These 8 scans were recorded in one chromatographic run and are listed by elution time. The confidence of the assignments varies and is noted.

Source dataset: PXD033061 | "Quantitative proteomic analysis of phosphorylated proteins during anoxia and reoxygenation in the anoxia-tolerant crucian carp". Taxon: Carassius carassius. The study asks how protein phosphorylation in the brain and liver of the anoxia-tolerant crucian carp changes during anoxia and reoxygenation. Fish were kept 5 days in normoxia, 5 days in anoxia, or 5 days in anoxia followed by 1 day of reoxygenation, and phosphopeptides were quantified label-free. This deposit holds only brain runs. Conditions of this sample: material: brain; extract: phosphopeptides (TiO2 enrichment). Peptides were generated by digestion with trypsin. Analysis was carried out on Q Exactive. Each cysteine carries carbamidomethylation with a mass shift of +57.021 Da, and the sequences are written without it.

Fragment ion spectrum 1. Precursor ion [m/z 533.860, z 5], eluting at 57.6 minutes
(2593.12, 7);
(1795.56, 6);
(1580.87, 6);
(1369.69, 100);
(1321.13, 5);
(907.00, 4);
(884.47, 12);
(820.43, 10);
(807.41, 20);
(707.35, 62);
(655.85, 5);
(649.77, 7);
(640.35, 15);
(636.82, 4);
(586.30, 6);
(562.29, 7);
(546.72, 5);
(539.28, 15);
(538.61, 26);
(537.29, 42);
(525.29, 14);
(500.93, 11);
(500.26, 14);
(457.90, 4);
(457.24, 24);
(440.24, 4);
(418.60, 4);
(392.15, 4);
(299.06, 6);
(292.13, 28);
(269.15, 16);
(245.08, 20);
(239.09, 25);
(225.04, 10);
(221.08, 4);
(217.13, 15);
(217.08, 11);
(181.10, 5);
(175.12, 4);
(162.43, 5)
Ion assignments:
175.12: y1
440.24: y4
537.29: y5
269.15: y5 2+
884.47: y8
636.82: y11 2+
1369.69: y12
457.24: y12 3+
807.41: y14 2+
538.61: y14 3+
562.29: y15 3+
292.13: b2
Candidates, best first:
* YQLPS(+79.97)PGSAAPFPHNHPLHPGAHR, 75%
* YQLPSPGS(+79.97)AAPFPHNHPLHPGAHR, 15%

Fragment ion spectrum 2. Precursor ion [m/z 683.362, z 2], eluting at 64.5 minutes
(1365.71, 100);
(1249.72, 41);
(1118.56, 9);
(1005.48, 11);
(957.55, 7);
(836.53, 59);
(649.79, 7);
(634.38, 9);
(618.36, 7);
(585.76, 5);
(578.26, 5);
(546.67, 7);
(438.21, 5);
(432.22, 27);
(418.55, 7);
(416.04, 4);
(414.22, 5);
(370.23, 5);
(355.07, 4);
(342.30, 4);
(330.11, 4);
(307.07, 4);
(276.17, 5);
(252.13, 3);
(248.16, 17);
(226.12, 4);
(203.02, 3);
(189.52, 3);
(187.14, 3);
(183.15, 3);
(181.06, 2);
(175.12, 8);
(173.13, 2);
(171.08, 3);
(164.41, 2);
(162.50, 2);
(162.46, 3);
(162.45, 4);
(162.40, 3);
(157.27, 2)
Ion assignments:
248.16: y2
836.53: y8
276.17: b2
1005.48: b9
1118.56: b10
432.22: b4-H3PO4
634.38: parent-H3PO4 2+
1365.71: parent
Candidates, best first:
* KFSS(+79.97)PPPLAITK, 75%
* KFS(+79.97)SPPPLAITK, 15%

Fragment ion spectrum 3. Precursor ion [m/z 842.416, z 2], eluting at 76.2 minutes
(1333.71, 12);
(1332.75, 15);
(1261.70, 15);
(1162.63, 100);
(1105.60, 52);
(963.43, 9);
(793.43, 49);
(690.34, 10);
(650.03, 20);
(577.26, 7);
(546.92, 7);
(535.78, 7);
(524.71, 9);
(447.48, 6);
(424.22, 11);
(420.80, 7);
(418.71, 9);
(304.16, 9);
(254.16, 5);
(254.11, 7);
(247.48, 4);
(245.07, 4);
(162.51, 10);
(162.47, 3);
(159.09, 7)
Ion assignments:
1105.60: y11
1162.63: y12
1261.70: y13
1332.75: y14
254.11: b3-H3PO4
424.22: b5-H3PO4
793.43: parent-H3PO4 2+
Candidates, best first:
* S(+79.97)PSAVGPILTSSSATTK, 85%
Elemental formula: C68H119N18O29P | Theoretical neutral mass: 1682.8128 Da | Cleavages seen: 4 of 16 | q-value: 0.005

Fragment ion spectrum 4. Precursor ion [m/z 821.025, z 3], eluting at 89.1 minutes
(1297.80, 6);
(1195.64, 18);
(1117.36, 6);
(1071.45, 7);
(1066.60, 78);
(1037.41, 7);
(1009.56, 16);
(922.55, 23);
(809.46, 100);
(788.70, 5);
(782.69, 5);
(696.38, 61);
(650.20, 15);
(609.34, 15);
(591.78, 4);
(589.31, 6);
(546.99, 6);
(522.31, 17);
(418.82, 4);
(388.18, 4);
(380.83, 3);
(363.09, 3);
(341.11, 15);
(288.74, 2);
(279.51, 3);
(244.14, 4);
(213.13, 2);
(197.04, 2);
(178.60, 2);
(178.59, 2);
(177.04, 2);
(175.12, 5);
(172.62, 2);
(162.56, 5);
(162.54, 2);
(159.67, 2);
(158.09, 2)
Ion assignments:
175.12: y1
213.13: y3 2+
522.31: y4
609.34: y5
696.38: y6
809.46: y7
922.55: y8
1009.56: y9
1066.60: y10
1195.64: y11
244.14: b2
589.31: y11-H2O 2+
1037.41: b10-H3PO4
1117.36: b10-H2O
Candidates, best first:
* RSS(+79.97)AGSLDS(+79.97)NMEGSIISSPHIR, 35%
* RSSAGS(+79.97)LDS(+79.97)NMEGSIISSPHIR, 20%
* RSS(+79.97)AGS(+79.97)LDSNMEGSIISSPHIR, 20%
* RS(+79.97)SAGSLDS(+79.97)NMEGSIISSPHIR, 10%

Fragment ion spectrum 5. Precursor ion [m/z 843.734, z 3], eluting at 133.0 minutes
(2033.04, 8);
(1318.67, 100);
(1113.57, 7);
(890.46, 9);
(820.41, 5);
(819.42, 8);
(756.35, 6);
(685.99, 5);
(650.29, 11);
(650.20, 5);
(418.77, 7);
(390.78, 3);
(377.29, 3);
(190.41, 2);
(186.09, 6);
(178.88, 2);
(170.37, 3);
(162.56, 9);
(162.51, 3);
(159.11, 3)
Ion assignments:
819.42: y7
890.46: y8
1318.67: y12
186.09: b2
1113.57: b10-H3PO4
Candidates, best first:
* GQLLKTWCGS(+79.97)PPYAAPELFEGK, 40%
* GQLLKT(+79.97)WCGSPPYAAPELFEGK, 20%

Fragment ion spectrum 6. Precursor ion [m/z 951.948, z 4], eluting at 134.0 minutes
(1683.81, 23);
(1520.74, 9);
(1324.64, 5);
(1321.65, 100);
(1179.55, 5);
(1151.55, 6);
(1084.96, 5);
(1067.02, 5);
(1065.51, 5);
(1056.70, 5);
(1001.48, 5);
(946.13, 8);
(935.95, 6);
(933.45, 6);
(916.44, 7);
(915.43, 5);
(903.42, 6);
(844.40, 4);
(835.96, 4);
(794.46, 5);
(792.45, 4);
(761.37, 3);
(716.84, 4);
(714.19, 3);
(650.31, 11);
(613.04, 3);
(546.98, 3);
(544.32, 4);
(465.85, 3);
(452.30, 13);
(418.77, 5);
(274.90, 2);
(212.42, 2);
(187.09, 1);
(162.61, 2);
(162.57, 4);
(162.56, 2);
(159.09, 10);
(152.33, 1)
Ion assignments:
544.32: y5
794.46: y7
1321.65: y12
1520.74: y14
1683.81: y15
1065.51: y19 2+
761.37: b6
933.45: b8
716.84: y13-NH3 2+
452.30: b4-H3PO4
844.40: b7-H2O
915.43: b8-H2O
916.44: b8-NH3
159.09: Imm-W
Candidates, best first:
* RLS(+79.97)LPNTAWGSGGAGGLEMSVYAQPGEEDHLLAANR, 90%
Elemental formula: C160H251N48O56PS | Theoretical neutral mass: 3803.7727 Da | Cleavages seen: 8 of 35 | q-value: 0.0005

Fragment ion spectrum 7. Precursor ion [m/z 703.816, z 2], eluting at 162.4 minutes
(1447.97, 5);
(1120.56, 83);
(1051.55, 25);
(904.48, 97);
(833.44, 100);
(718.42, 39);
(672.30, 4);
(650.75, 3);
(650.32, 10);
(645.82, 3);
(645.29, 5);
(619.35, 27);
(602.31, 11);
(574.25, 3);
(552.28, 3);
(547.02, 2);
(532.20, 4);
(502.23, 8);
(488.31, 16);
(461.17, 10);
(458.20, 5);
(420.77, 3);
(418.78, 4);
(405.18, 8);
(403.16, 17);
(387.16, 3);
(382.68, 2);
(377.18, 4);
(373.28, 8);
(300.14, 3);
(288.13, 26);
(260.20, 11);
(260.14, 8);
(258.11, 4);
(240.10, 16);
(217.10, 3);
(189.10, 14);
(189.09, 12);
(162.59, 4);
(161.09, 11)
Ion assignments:
260.20: y2
373.28: y3
488.31: y4
619.35: y5
718.42: y6
833.44: y7
904.48: y8
1051.55: y9
189.09: b2
1120.56: y10-H3PO4
258.11: b3-H3PO4
405.18: b4-H3PO4
161.09: a2
461.17: internal-DVMD
Candidates, best first:
* STS(+79.97)FADVMDILK, 98%
Elemental formula: C58H96N13O23PS | Theoretical neutral mass: 1405.6200 Da | Cleavages seen: 9 of 11 | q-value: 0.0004

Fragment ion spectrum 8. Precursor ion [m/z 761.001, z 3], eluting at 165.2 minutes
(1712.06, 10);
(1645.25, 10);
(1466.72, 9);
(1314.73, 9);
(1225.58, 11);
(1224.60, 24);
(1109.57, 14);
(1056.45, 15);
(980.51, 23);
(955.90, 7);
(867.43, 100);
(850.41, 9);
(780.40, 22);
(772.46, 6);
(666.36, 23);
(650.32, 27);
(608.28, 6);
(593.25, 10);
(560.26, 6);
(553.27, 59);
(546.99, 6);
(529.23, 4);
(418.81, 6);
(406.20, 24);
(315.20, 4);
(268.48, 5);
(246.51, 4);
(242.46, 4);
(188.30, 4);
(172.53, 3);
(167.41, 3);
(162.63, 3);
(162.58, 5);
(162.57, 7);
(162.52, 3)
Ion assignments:
406.20: y4
553.27: y5
666.36: y6
780.40: y7
867.43: y8
980.51: y9
1109.57: y10
1224.60: y11
850.41: y8-NH3
Candidates, best first:
* GSRT(+79.97)PTS(+79.97)PLDELSNLFSSGR, 45%
* GS(+79.97)RTPTS(+79.97)PLDELSNLFSSGR, 20%
* GSRTPT(+79.97)S(+79.97)PLDELSNLFSSGR, 10%
* GS(+79.97)RT(+79.97)PTSPLDELSNLFSSGR, 5%